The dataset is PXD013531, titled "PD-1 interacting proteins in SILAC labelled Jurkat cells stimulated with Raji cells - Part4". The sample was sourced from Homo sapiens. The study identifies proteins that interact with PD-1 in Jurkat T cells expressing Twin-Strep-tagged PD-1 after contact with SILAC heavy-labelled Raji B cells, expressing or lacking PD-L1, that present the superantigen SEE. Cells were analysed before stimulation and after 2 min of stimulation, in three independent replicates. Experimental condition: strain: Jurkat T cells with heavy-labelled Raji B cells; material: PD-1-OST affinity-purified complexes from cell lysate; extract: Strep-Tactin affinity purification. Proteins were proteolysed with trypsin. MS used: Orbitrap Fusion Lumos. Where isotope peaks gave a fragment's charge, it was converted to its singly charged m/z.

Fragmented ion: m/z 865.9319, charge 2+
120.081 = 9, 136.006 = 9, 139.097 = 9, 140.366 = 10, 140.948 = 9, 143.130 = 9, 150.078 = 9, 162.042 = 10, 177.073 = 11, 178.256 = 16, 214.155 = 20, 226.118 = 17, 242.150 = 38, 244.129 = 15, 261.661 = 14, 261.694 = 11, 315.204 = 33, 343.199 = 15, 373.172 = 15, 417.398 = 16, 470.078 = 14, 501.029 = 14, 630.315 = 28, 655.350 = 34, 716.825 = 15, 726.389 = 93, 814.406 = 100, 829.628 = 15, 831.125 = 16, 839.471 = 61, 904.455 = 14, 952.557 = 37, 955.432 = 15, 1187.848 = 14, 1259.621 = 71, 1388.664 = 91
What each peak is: 226.118 -> b3-H2O | 244.129 -> b3 | 315.204 -> a4 | 343.199 -> b4 | 373.172 -> internal SGVE | 630.315 -> y11^2+ | 655.350 -> y6 | 726.389 -> y7 | 839.471 -> y8 | 952.557 -> y9 | 1259.621 -> y11 | 1388.664 -> y12
Assignment: VSGVEC(cam)M(ox)IIANDATVK(+8), 90%
Mods: carbamidomethylation on C6, oxidation on M7 and a heavy SILAC label on K16 | Molecular formula: C65[13C]6H123N17[15N]2O26S2 | Intensity explained: 55% | Bond coverage: 7 of 15 | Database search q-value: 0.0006 | Source protein: Methylcrotonoyl-CoA carboxylase beta chain, mitochondrial (MCCC2, Q9HCC0) | Residues: 126-141 | Organism: Homo sapiens